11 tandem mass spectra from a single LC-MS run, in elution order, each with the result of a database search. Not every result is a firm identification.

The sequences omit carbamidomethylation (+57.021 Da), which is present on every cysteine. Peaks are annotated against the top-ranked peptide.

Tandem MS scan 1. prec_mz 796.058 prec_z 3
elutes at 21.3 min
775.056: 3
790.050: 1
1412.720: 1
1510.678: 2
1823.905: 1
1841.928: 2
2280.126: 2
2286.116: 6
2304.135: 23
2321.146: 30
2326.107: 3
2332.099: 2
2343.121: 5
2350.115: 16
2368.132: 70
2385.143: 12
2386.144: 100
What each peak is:
- y10, 1412.720
- y14, 1841.928
- b13, 1510.678
- y14-H2O, 1823.905
- prec-H2O³⁺, 790.050
- prec, 2386.144
Top hit: PGKM(ox)DSRGEHRQDRRERPY - low, 60%

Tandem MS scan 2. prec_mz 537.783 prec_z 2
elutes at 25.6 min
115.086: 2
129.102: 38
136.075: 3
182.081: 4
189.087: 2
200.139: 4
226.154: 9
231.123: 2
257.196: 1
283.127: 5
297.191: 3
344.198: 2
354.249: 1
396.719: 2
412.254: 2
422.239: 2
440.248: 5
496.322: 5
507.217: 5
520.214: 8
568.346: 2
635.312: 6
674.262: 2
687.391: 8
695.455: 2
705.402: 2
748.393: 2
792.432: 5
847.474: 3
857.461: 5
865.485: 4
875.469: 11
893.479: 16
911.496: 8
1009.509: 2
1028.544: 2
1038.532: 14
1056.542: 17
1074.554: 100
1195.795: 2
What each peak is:
- y1 +Y, 182.081
- y2 +T, 283.127
- y4 +HS, 507.217
- y5 +K, 635.312
- y6 +L, 748.393
- b4, 440.248
- b5 +K, 568.346
- b6 +H, 705.402
- b7 +S, 792.432
- b7²⁺, 396.719
- b8 +T, 893.479
- b4-H2O, 422.239
- b6-H2O, 687.391
- b6-H2O²⁺, 344.198
- b8-H2O, 875.469
- a4, 412.254
- a8, 865.485
- prec, 1074.554
- imm. Y, 136.075
Top hit: (pyro)-QSKLKHSTY - very high, 99%
Modifications: cyclisation to pyroglutamate on the N-terminus
Bond coverage: 6 of 8
Protein: WD repeat-containing protein 31 (WDR31, Q8NA23)

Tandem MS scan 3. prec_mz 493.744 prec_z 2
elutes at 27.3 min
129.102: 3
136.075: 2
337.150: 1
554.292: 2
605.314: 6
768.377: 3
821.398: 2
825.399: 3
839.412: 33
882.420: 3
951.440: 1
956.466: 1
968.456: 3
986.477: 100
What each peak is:
- b8, 821.398
- y5-NH3, 605.314
- y6-NH3, 768.377
- y7-NH3, 825.399
- y8-NH3, 882.420
- prec, 986.477
- imm. Y, 136.075
Top hit: SGGYGSRRF - low, 60%

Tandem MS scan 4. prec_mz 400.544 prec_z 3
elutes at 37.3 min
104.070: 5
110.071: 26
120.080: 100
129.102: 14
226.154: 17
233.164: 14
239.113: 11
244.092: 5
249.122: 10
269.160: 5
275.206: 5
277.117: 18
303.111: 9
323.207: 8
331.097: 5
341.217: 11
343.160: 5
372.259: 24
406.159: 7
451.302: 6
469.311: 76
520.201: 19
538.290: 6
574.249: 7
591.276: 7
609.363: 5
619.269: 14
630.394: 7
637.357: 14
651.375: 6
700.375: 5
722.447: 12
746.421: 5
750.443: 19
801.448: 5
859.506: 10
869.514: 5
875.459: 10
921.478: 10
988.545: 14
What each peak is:
- y2 +HM(ox), 303.111
- y2-CH4SO, 239.113
- y8-CH4SO, 988.545
- a2, 233.164
- int. LMRH, 538.290
- imm. H, 110.071
- imm. F, 120.080
Top hit: FLMRHLVHM(ox) - low, 50%; else FLM(ox)RHLVHM - very low, 10%
Same sequence; the site is what is uncertain.

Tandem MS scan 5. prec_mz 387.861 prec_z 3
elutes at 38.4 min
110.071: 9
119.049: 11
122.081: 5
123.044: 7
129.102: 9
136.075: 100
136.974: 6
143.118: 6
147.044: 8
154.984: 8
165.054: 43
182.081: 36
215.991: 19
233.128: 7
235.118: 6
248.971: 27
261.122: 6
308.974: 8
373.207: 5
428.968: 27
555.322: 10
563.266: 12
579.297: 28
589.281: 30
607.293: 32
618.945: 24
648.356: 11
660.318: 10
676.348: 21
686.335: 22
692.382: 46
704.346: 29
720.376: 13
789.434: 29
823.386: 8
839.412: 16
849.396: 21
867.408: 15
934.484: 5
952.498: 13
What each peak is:
- y1 +Y, 182.081
- b2 +YP, 261.122
- b7, 867.408
- b7-H2O, 849.396
- a2, 233.128
- a7, 839.412
- int. PHDRPT, 704.346
- imm. H, 110.071
- imm. Y, 136.075
Top hit: YPHDRPTLY - high, 90%
Modifications: none
Bond coverage: 3 of 8
Protein: Phosphatidylinositol 4-phosphate 5-kinase type-1 beta (PIP5K1B, O14986)

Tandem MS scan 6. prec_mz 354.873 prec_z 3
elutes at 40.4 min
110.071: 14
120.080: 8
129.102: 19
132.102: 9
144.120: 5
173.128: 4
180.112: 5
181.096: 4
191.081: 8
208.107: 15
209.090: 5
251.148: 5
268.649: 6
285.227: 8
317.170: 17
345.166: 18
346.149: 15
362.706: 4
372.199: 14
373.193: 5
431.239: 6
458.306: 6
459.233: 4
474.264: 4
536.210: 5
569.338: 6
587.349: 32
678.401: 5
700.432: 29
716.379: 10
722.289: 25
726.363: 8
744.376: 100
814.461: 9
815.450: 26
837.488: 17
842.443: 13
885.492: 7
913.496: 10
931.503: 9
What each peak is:
- y1 +I, 132.102
- y4 +RVA, 458.306
- y5 +E, 587.349
- y6 +L, 700.432
- y7 +H, 837.488
- b8, 931.503
- y5-H2O, 569.338
- b2-H2O, 208.107
- b2-NH3, 209.090
- b3-H2O, 345.166
- b3-NH3, 346.149
- b4-NH3, 459.233
- b6-NH3, 744.376
- b6-H2O²⁺, 372.199
- b8-H2O, 913.496
- int. HL, 251.148
- imm. H, 110.071
Top hit: QPHLERVAI - very high, 99%
Modifications: none
Bond coverage: 5 of 8
Protein: DEP domain-containing protein 1A (DEPDC1, Q5TB30)

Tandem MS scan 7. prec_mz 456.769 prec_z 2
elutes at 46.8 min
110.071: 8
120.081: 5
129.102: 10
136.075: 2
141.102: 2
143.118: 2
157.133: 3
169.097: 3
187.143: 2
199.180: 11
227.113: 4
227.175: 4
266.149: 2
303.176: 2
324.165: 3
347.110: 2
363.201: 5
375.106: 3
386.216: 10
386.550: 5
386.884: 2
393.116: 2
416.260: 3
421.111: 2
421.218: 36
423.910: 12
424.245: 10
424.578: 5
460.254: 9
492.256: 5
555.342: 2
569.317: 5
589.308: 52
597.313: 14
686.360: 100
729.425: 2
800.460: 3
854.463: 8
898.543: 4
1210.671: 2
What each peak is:
- y2 +HA, 227.113
- y3 +P, 324.165
- y4 +P, 421.218
- y5 +A, 492.256
- y6 +P, 589.308
- y7 +P, 686.360
- b2 +LL, 227.175
- a2, 199.180
- int. PA-CO, 141.102
- int. PA, 169.097
- int. PPA, 266.149
- int. PPAP, 363.201
- int. PPAPP, 460.254
- int. PPAPPH, 597.313
- imm. H, 110.071
Top hit: LLPPAPPHA - very high, 99%
Modifications: none
Bond coverage: 6 of 8
Protein: Transcription factor RelB (RELB, Q01201)

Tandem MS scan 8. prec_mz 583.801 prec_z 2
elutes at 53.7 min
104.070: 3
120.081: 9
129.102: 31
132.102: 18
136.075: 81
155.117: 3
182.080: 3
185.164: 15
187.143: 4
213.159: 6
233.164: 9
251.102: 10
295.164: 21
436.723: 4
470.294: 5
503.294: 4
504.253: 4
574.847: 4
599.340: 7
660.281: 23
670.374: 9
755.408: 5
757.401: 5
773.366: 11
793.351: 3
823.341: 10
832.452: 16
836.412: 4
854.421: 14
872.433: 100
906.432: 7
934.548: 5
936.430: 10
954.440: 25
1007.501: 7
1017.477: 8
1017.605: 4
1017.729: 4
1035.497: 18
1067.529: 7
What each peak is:
- y1 +L, 132.102
- y2 +Y, 295.164
- y8, 954.440
- y9 +L, 1067.529
- b2 +VL, 213.159
- b4 +KE, 470.294
- b5 +E, 599.340
- b6 +A, 670.374
- b7 +S, 757.401
- b8 +D, 872.433
- b8²⁺, 436.723
- b9 +Y, 1035.497
- y8-H2O, 936.430
- b8-H2O, 854.421
- b9-H2O, 1017.477
- a2, 185.164
- a9, 1007.501
- imm. Y, 136.075
Top hit: VLKEEASDYL - very high, 99%
Modifications: none
Bond coverage: 8 of 9
Protein: Endoplasmin (HSP90B1, P14625)

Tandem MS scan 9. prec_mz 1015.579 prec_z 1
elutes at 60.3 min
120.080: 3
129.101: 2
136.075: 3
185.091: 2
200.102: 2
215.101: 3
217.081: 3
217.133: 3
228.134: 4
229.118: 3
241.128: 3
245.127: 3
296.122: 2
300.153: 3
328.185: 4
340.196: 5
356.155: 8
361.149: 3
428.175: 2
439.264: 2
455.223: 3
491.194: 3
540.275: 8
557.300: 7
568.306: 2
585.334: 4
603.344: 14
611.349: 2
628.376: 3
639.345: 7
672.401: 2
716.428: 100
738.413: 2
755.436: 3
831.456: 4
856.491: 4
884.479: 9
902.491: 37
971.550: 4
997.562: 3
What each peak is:
- y6, 716.428
- y7 +D, 831.456
- b3 +ALD, 300.153
- b5 +TR, 557.300
- b7 +VV, 755.436
- b8 +E, 884.479
- b5-NH3, 540.275
- b6-NH3, 639.345
- b7-NH3, 738.413
- prec-H2O, 997.562
- int. DT, 217.081
- int. LD, 229.118
- int. VVE, 328.185
Top hit: ALDTRVVEL - very high, 98%
Modifications: none
Bond coverage: 5 of 8
Protein: C-type lectin domain family 11 member A (CLEC11A, Q9Y240)

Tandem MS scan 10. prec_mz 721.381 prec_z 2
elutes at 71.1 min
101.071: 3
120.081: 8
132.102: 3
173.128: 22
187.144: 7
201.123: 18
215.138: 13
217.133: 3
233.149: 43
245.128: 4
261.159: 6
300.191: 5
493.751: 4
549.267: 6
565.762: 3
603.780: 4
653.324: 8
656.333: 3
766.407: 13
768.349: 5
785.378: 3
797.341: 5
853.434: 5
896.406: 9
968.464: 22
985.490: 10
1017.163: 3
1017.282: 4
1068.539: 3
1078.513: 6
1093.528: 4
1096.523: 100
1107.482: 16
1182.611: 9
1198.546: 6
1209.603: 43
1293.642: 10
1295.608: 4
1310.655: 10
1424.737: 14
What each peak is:
- y1 +L, 132.102
- y2 +T, 233.149
- b2 +SL, 201.123
- b3 +V, 300.191
- b6 +ESH, 653.324
- b7 +L, 766.407
- b8 +S, 853.434
- b9 +D, 968.464
- b10 +Q, 1096.523
- b11 +L, 1209.603
- b12 +T, 1310.655
- y2-H2O, 215.138
- b10-H2O, 1078.513
- a2, 173.128
- imm. Q, 101.071
Top hit: SLVESHLSDQLTL - very high, 99%
Modifications: none
Bond coverage: 9 of 12
Protein: ER membrane protein complex subunit 10 (EMC10, Q5UCC4)

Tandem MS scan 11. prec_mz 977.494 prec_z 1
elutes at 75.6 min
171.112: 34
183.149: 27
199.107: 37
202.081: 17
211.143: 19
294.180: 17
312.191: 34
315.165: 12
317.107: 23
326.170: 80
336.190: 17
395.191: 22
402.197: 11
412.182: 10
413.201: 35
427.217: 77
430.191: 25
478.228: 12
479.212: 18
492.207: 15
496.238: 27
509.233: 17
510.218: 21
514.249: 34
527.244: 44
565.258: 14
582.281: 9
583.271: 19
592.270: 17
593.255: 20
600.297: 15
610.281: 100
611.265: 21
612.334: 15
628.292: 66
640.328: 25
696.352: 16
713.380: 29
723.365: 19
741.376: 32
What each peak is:
- b2 +TP, 199.107
- b3 +I, 312.191
- b4 +D, 427.217
- b5 +S, 514.249
- b6 +N, 628.292
- b7 +I, 741.376
- b5-H2O, 496.238
- b6-H2O, 610.281
- b6-NH3, 611.265
- b7-H2O, 723.365
- a2, 171.112
- a6, 600.297
- a7, 713.380
- int. PI-CO, 183.149
- int. SN, 202.081
- int. PI, 211.143
- int. SNI, 315.165
- int. DSN, 317.107
- int. PID, 326.170
- int. PIDS, 413.201
- int. IDSN, 430.191
- int. PIDSN, 527.244
- int. PIDSNI, 640.328
Top hit: TPIDSNIAF - very high, 99%
Modifications: none
Bond coverage: 6 of 8
Protein: NPC intracellular cholesterol transporter 1 (NPC1, O15118)

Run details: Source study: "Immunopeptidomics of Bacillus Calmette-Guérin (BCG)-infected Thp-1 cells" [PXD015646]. The study looks for mycobacterial peptides presented by HLA molecules on THP-1 macrophages infected with BCG, to find new tuberculosis vaccine antigens. HLA class I (W6/32) peptides were eluted from infected cells under several conditions (live or heat-killed BCG, with or without IFN-gamma plus anti-IL10, harvested at 1 or 7 days). Each sample was split into two HPLC fraction pools. Recorded for this sample: organism: Homo sapiens infected with Mycobacterium bovis BCG; strain: THP-1; material: macrophage-like cells (PMA-differentiated); treatment: infection with BCG-GFP; extract: HLA class I-bound peptides (W6/32 immunoprecipitation); fraction: pooled odd HPLC fractions. Enzyme field: none; sample not digested. The instrument in this experiment was Orbitrap Fusion Lumos.